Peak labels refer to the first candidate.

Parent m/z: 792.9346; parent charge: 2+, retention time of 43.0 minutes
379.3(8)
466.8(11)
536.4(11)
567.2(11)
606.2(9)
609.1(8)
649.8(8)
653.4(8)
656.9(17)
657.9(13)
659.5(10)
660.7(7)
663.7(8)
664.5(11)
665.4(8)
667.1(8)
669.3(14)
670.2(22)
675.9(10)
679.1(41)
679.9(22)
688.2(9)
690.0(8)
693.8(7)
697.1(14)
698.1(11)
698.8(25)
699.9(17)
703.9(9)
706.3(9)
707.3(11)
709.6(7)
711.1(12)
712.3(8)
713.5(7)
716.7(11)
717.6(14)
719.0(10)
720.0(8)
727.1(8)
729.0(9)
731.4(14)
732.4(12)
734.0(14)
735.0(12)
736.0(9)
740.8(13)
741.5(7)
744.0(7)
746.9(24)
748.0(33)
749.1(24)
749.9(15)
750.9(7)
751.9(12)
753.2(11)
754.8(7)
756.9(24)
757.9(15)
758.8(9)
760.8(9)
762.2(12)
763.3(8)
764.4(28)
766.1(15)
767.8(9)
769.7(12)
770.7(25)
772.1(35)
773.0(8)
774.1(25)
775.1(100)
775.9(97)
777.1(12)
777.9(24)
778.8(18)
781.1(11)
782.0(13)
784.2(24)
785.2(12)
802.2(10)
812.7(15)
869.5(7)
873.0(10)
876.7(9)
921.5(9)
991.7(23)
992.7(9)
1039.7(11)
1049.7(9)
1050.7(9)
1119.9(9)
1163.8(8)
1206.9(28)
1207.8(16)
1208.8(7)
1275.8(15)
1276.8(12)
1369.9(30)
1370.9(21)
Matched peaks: y4 = 536.4; y5 = 664.5; y7 = 876.7; y8 = 991.7; y9 = 1119.9; y10 = 1206.9; y11 = 1369.9; b3 = 379.3; b6 = 709.6; b8 = 921.5; b9 = 1049.7; b11 = 1275.8; precursor-H2O(2+) = 784.2; y8 M+1 = 992.7; y10 M+1 = 1207.8; b11 M+1 = 1276.8; y11 M+1 = 1370.9
ID: SKYSQDVLQLLYK
Confidence: 90%
Molecular formula: C73H117N17O22 | Mass error: -0.8 ppm | Matched intensity: 17% | Backbone bonds with an ion: 8 of 12 | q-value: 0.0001 | Observed mass: 1583.855 Da

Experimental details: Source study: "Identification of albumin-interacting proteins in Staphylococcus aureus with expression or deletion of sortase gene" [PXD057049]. Organism of origin: Staphylococcus aureus. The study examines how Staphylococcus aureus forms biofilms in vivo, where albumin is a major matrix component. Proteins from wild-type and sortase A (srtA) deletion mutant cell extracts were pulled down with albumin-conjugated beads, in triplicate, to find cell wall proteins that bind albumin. Recorded for this sample: genotype: srtA deletion; treatment: albumin bait; extract: albumin pull-down. Digestion of the proteins employed trypsin. Which instrument and fragmentation? LTQ Orbitrap Elite and CID. MS2 resolution: low (0.5 m/z tolerance).